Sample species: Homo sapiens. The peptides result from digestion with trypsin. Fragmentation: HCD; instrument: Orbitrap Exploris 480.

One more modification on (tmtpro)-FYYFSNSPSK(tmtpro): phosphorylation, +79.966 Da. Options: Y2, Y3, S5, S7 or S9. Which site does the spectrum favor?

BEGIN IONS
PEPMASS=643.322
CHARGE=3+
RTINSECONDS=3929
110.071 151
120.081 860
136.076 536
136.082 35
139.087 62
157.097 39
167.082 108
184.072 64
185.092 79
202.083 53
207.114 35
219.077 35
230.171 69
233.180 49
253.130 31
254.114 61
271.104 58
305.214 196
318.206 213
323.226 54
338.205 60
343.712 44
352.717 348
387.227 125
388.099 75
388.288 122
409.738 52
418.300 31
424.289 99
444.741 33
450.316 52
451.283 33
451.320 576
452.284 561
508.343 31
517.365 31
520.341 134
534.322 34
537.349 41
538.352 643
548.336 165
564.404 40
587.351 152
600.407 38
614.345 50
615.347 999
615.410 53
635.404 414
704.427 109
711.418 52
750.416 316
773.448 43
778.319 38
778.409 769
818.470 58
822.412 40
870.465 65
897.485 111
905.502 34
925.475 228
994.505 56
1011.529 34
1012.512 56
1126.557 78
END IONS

Fits S7, not S5: b5 at 1012.512 and b6 at 1126.557. y3++ at 318.206, y2 at 538.352 and y3 at 635.404: consistent with S7, not with S9. With the modification on S7 there is a fit to b3 at 778.409, b4 at 925.475 and b6 at 1126.557; with it on Y3 there is not. The modification is located at S7, i.e. (tmtpro)-FYYFSNS(ph)PSK(tmtpro).

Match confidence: 0.99
Matched peaks: [(120.081, "immonium F"), (136.076, "immonium Y"), (157.097, "int. PS-CO"), (167.082, "int. PS-H2O"), (184.072, "int. SN-H2O"), (185.092, "int. PS"), (202.083, "int. SN"), (305.214, "cleaved tag"), (318.206, "y3++"), (352.717, "y4-H3PO4++"), (409.738, "y5-H3PO4++"), (424.289, "a1"), (451.320, "y1"), (452.284, "b1"), (520.341, "y2-H2O"), (538.352, "y2"), (587.351, "a2"), (615.347, "b2"), (635.404, "y3"), (704.427, "y4-H3PO4"), (750.416, "a3"), (778.409, "b3"), (818.470, "y5-H3PO4"), (897.485, "a4"), (905.502, "y6-H3PO4"), (925.475, "b4"), (994.505, "b5-H2O"), (1012.512, "b5"), (1126.557, "b6")]